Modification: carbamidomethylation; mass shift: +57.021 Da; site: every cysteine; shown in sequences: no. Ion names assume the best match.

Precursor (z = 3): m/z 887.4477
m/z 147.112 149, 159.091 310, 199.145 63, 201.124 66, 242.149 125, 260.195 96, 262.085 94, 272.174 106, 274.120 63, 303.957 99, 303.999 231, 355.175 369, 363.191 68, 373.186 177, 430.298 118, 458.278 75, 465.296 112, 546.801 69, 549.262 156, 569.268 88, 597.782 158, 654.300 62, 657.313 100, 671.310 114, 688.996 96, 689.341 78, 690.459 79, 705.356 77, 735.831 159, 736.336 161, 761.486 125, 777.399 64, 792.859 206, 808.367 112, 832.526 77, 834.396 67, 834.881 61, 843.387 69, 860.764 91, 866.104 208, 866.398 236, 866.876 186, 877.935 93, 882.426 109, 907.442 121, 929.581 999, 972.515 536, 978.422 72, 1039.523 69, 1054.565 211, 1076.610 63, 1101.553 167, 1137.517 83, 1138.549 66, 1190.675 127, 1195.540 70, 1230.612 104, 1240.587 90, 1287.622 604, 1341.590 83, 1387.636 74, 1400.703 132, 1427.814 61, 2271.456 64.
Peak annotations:
- y1+, 147.112
- y2+, 260.195
- y4+, 430.298
- y6+, 690.459
- y7+, 761.486
- y8+, 832.526
- y9+, 929.581
- y9++, 465.296
- y10+, 1076.610
- y11+, 1190.675
- b2+, 242.149
- b5+, 671.310
- b6+, 808.367
- b7+, 907.442
- b9+, 1137.517
- b9++, 569.268
- b10++, 597.782
- b12++, 735.831
- b13++, 792.859
- b5-NH3+, 654.300
- precursor-CH4SO+++, 866.104
- b12++ M+1, 736.336
Best hit: IQYHEHVTEGFENM(+15.99)PAAFIGLLK
P(correct): 0.99
Other candidates: none
Molecular formula: C122H182N30O35S
Precursor mass error: +4.1 ppm
Explained intensity: 38%
From protein: Prostaglandin reductase 1 (PTGR1, Q3SZJ4)
Residues: 296-318
Species: Bos taurus
Residues the ladder does not order: I1-Q2, Y3-E5, T8-E9, F11-E12, F18-I19, G20-L21

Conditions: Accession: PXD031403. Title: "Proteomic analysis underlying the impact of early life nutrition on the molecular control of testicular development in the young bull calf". Taxonomy: Bos taurus. Experimental condition: material: testes parenchyma. Digestion was done with trypsin. Instrument: Q Exactive; fragmentation: HCD.